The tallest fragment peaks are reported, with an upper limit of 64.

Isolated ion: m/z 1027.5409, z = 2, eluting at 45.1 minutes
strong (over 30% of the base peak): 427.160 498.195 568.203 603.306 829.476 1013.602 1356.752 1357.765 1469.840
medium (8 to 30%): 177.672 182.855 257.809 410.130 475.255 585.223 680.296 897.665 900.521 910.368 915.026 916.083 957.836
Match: [Gln->pyro-Glu]-QSNNASLETLLALLQAEGAK - probable, 90%
Formula: C88H148N24O32
Monoisotopic mass: 2053.0691 Da
Precursor mass error: -0.9 ppm
Intensity explained: 72%
Bond coverage: 9 of 19
Protein match: Vacuolar protein sorting-associated protein 37B (Vps37b, Q8R0J7)
Location: 97-116
Organism: Mus musculus
Ions assigned: b4-NH3 = 410.130; b4 = 427.160; y5 = 475.255; b5 = 498.195; b6-NH3 = 568.203; b6 = 585.223; y6 = 603.306; b7-H2O = 680.296; y8 = 829.476; y9 = 900.521; y10 = 1013.602; y13 = 1356.752; y13 isotope = 1357.765; y14 = 1469.840

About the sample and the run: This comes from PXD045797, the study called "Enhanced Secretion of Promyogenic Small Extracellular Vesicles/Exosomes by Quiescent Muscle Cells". The sample comes from Mus musculus. Sample conditions: strain: C2C12A2 myoblast subclone; material: small extracellular vesicles (exosomes) from culture supernatant; extract: ultracentrifugation exosome pellet, SDS-PAGE in-gel trypsin digest. Digestion protease: trypsin. Fragment spectra were generated by HCD and measured on Orbitrap Exploris 240.